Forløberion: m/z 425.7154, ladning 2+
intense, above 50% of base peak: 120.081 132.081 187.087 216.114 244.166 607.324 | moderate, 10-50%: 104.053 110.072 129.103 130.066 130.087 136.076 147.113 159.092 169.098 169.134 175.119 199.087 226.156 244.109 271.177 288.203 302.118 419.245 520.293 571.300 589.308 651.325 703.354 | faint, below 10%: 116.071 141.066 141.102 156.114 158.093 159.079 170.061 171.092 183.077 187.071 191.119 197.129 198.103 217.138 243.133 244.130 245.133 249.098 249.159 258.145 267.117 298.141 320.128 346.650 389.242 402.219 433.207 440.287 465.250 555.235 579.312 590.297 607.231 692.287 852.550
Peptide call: GWSTMIR
Reliability: 0.99
Elemental formula: C37H59N11O10S | Monoisotopic mass: 849.4167 Da | Error: -0.5 ppm | Matched intensity: 37% | Cleavages seen: 5 of 6 | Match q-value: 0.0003 | Neutral mass: 849.416 Da | Order not shown by the fragments: G1-W2
Interpreted peaks: 104.053 [immonium M] | 158.093 [y1-NH3] | 159.092 [immonium W] | 175.119 [y1] | 216.114 [a2] | 244.109 [b2] | 271.177 [y2-NH3] | 288.203 [y2] | 302.118 [int(STM-H2O)] | 320.128 [int(STM)] | 402.219 [y3-NH3] | 419.245 [y3] | 520.293 [y4] | 589.308 [y5-H2O] | 590.297 [y5-NH3] | 607.324 [y5]

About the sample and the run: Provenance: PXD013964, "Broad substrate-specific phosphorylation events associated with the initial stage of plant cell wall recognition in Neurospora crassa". Organism(s): Neurospora crassa. Conditions of this sample: strain: FGSC 2489; genotype: wild type; medium: Vogel's salts, pre-grown on 2% sucrose; treatment: cellobiose; dose: 0.5%; time: 2 minute. Peptides were generated by digestion with trypsin. Spectra from Q Exactive.